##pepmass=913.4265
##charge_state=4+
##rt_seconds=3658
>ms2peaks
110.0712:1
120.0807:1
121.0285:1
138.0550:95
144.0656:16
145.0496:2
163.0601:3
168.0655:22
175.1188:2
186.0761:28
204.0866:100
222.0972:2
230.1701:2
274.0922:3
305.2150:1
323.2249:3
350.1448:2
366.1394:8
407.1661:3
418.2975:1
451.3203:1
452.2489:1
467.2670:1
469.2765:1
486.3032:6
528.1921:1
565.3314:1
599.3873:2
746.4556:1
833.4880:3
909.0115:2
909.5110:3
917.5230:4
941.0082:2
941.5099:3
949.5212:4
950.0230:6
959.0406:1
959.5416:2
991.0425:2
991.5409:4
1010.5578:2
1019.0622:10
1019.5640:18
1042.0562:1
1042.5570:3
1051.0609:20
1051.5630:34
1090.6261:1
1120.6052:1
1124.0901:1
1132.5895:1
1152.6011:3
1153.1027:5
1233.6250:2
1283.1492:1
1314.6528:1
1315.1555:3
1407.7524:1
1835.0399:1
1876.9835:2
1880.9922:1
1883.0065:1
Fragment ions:
ion	m/z
y1 +R	175.12
y4 +PTL	486.30
y5 +L	599.39
y6 +F	746.46
y7 +S	833.49
y10 +GSL	1090.63
b1 +[TMTpro]-M[Oxidation]	452.25
b2 +I	565.33
y4-NH3	469.28
oxonium HexNAc fragment	138.06
oxonium HexNAc fragment	144.07
oxonium HexNAc-2H2O	168.07
oxonium HexNAc-H2O	186.08
oxonium HexNAc	204.09
oxonium HexHexNAc	366.14
oxonium Hex2HexNAc	528.19
Y0^2	949.52
Y1^2	1051.06
Y1+Fuc^2	1124.09
Y3^2	1233.63
Y4^2	1314.65
F immonium	120.08
tag ion	305.22
Y0^2 13C	950.02
Y1^2 13C	1051.56
Y4^2 13C	1315.16
Top hit: [TMTpro]-M[Oxidation]IENGSLSFLPTLR, glycosylated (about 1753 Da of glycan, composition uncertain)
How sure: strong, 90%
Measured neutral mass: 3649.677 Da

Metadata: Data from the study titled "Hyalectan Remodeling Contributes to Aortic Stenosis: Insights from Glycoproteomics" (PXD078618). This sample is of Homo sapiens origin. Sample details: material: aortic valve leaflet; extract: guanidine HCl extract, glycopeptide enriched (HILIC-Z); multiplexed groups: control valve, noncalcified and calcified regions of diseased valve, pooled reference. Digested with trypsin. Fragmentation: HCD; instrument: Orbitrap Ascend.